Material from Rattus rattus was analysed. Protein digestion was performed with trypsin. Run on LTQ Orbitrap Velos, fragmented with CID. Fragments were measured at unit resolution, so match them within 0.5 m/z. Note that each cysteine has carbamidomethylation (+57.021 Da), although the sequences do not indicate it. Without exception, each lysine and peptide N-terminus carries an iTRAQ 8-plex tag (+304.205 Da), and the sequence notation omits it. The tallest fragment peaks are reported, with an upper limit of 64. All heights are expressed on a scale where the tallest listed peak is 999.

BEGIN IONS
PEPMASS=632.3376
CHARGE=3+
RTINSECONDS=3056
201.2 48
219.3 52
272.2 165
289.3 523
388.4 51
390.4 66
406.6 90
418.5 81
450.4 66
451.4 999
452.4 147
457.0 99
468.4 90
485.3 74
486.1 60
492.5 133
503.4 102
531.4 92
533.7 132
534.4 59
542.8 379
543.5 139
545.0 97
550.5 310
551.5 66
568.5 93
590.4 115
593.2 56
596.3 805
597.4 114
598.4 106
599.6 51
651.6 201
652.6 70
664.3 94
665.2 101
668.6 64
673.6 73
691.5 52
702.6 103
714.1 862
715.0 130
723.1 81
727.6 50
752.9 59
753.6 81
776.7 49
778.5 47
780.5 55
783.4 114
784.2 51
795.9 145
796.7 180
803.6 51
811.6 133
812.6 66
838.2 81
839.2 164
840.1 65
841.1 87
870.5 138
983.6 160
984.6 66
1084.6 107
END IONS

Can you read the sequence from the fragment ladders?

For the precursor at m/z 632.3376 in charge state 3+, the neutral mass is 1893.991 Da.

The y-ion series, read from the C-terminus, with a start of 19.018 (water plus a proton):
y1 451.4: +432.4 = K(+304.21)
y2 550.5: +99.1 = V
y3 651.6: +101.1 = T
y4 811.6: +160.0 = C(+57.02)
From the last y ion up to MH+: 1083.4 = a gap (residues unknown)

b ions, from the N-terminus, starting at a proton (1.007):
b1 468.4: +467.4 = Y with the terminal +304.21
b? 870.5: +402.1 = a gap (residues unknown)
b? 983.6: +113.1 = L/I
b? 1084.6: +101.0 = T

Result: Y[402.1 Da]LTCTVK, incomplete where a mass is shown. Any L could be I.

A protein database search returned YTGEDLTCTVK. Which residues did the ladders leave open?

- TGED: calculated 402.139, observed 402.1
The whole peptide comes to 1893.997 Da, against 1893.991 measured.

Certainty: near certain, 99%
Peaks accounted for: y1 (451.4), y2 (550.5), y3 (651.6), y4 (811.6), y4++ (406.6), y5++ (457.0), b1 (468.4), b5 (870.5), b6 (983.6), b6++ (492.5), b7 (1084.6), b7++ (542.8), b9++ (673.6), b10++ (723.1), y9++ or b9-H2O++ (664.3), b10-H2O++ or y10++ (714.1), y1 iso1 (452.4), y3 iso1 (652.6), y4 iso1 (812.6), b6 iso1 (984.6)